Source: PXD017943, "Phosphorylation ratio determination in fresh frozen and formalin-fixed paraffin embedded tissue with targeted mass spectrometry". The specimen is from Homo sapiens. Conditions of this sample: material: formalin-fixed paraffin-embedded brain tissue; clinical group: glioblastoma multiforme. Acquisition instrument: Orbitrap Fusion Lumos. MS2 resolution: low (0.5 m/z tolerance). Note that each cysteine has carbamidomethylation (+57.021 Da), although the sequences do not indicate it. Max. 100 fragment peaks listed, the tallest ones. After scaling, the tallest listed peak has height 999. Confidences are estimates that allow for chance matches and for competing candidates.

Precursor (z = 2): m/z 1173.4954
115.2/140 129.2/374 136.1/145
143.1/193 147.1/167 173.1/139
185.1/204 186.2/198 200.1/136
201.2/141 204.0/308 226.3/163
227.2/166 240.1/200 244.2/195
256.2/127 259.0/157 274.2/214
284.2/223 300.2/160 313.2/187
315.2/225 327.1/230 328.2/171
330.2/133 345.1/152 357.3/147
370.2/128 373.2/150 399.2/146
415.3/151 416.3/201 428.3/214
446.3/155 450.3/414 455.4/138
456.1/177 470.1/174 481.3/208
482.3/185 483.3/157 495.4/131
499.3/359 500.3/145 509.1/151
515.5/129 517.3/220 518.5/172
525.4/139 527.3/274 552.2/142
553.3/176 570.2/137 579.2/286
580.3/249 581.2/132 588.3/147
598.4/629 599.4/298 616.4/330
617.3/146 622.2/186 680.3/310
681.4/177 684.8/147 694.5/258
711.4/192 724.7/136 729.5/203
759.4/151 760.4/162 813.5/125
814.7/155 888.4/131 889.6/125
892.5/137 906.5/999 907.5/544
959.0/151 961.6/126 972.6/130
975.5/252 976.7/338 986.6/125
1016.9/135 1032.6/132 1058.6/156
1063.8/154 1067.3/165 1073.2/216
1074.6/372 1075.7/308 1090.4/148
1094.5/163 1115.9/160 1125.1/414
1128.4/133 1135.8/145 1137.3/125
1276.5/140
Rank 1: AAGDTTVIENSDVS(ph)PETESSEK
Estimated confidence: secure, 98%
Other possibilities: nothing close
PTMs: phosphorylation on S14
Formula: C91H149N24O46P
Precursor error: -1.4 ppm
From protein: Kinectin (KTN1, Q86UP2)
Residues: 1300-1321
Taxon: Homo sapiens
Observed mass: 2344.976 Da
Peaks accounted for: 115.2 = a2, 129.2 = y1-H2O, 143.1 = b2, 147.1 = y1, 200.1 = b3, 315.2 = b4, 416.3 = b5, 450.3 = y4, 499.3 = b6-H2O, 500.3 = b6-H2O isotope, 517.3 = b6, 579.2 = y5, 588.3 = a7, 598.4 = b7-H2O, 599.4 = b7-H2O isotope, 616.4 = b7, 617.3 = b7 isotope, 680.3 = y6, 681.4 = y6 isotope, 711.4 = b8-H2O, 729.5 = b8, 888.4 = y8-H2O, 906.5 = y8, 907.5 = y8 isotope, 972.6 = b10, 975.5 = y9-H3PO4, 1074.6 = y10-H3PO4, 1075.7 = y10-H3PO4 isotope, 1276.5 = y12-H3PO4